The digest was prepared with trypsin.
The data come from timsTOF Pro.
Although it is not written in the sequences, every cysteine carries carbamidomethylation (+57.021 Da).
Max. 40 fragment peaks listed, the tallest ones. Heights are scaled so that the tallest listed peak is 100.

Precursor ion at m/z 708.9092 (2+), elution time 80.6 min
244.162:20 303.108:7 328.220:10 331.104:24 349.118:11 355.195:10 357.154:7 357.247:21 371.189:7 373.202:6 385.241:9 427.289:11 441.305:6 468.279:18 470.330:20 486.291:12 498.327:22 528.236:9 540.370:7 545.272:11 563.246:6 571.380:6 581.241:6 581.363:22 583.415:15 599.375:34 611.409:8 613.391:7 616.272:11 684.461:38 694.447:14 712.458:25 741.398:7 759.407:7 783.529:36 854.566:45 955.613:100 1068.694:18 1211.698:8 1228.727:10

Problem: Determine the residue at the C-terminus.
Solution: It is lysine (K).

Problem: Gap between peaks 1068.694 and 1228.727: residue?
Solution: The residue mass of cysteine (C) with carbamidomethylation is 160.031, which matches the gap of 160.033.

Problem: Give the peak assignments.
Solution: 955.61 = y9; 854.57 = y8; 684.46 = y6; 783.53 = y7; 331.10 = b3-18; 357.25 = y3; 470.33 = y4; 244.16 = y2; 1068.69 = y10; 583.42 = y5; 349.12 = b3; 427.29 = int. VTLL; 616.27 = b6-18; 1228.73 = y11; 328.22 = int. TLL; 385.24 = int. LTAV; 1211.70 = y11-17; 441.31 = int. TLLL; 563.25 = b5

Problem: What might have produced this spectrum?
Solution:
  STCLTAVTLLLPK: 99%

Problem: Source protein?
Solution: VWFD domain-containing protein (A0A8D0CRE4, Sander lucioperca), residues 391 to 403 (shared; other genes: 4).

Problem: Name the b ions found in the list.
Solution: b3 and b5.

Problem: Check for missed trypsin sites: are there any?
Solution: None present.